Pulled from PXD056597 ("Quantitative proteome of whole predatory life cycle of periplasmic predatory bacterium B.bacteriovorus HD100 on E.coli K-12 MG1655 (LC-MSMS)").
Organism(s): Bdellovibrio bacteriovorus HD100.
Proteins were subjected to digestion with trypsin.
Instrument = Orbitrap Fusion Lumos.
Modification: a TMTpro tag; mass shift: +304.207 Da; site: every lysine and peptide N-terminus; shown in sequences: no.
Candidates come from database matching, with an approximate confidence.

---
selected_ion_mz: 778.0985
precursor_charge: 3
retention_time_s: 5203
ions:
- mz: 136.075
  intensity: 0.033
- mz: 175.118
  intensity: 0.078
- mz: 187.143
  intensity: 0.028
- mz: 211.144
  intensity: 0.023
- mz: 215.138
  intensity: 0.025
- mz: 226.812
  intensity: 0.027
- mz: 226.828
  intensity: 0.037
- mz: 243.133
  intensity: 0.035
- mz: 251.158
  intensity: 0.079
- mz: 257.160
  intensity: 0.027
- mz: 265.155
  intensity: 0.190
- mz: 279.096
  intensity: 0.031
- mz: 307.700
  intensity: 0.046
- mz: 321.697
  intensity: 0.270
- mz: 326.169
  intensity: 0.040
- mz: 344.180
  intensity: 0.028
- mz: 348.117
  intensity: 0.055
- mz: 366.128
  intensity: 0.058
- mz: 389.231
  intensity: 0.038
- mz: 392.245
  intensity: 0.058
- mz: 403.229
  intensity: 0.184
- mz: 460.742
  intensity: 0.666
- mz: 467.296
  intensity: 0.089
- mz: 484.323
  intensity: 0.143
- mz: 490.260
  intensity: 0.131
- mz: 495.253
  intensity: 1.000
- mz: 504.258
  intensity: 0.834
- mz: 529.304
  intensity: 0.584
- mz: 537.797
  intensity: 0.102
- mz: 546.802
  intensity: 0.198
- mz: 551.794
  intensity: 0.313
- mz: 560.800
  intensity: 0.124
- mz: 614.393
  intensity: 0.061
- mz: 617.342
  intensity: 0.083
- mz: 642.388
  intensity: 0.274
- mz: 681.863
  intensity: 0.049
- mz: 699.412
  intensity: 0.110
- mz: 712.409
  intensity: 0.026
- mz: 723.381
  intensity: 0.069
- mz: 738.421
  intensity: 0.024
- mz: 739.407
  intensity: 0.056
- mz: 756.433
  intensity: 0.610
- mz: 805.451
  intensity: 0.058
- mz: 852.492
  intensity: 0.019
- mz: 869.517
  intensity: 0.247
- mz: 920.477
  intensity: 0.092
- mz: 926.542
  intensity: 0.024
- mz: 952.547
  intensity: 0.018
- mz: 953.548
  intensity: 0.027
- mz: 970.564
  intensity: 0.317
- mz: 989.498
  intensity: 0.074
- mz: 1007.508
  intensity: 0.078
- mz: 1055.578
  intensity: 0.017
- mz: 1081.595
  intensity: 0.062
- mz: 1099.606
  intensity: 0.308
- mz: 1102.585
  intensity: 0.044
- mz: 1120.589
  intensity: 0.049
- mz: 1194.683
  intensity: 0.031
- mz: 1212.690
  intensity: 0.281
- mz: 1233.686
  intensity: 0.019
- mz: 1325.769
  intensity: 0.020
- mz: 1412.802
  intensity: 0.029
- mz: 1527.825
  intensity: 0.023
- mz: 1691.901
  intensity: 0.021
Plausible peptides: {"SHIYDSILETIGNTPIVR": "99%"}
Error: -1.0 ppm
Intensity explained: 91%
Bonds covered: 14 of 17
Protein match: Cystathionine beta-synthase (Bd3796, Q6MGX3)
Location: 2-19
Species: Bdellovibrio bacteriovorus
Order not fixed by the main ion series: N13-T14, P15-V17
Matched peaks: 136.075 is immonium Y, 175.118 is y1, 187.143 is int(TI-CO), 211.144 is int(PI), 215.138 is int(TI), 243.133 is int(LE), 257.160 is y2-NH3, 265.155 is b2²⁺, 279.096 is int(YD), 321.697 is b3²⁺, 326.169 is int(LET-H2O), 344.180 is int(LET), 348.117 is int(YDS-H2O), 366.128 is int(YDS), 392.245 is b1, 403.229 is b4²⁺, 460.742 is b5²⁺, 467.296 is y4-NH3, 484.323 is y4, 495.253 is b6-H2O²⁺, 504.258 is b6²⁺, 529.304 is b2, 551.794 is b7-H2O²⁺, 560.800 is b7²⁺, 614.393 is a3, 617.342 is b8²⁺, 642.388 is b3, 681.863 is b9²⁺, 699.412 is y6, 723.381 is b10-H2O²⁺, 738.421 is y7-H2O, 739.407 is y7-NH3, 756.433 is y7, 805.451 is b4, 852.492 is y8-NH3, 869.517 is y8, 920.477 is b5, 952.547 is y9-H2O, 970.564 is y9, 989.498 is b6-H2O, 1007.508 is b6, 1081.595 is y10-H2O, 1099.606 is y10, 1102.585 is b7-H2O, 1120.589 is b7, 1194.683 is y11-H2O, 1212.690 is y11, 1233.686 is b8, 1325.769 is y12, 1412.802 is y13, 1527.825 is y14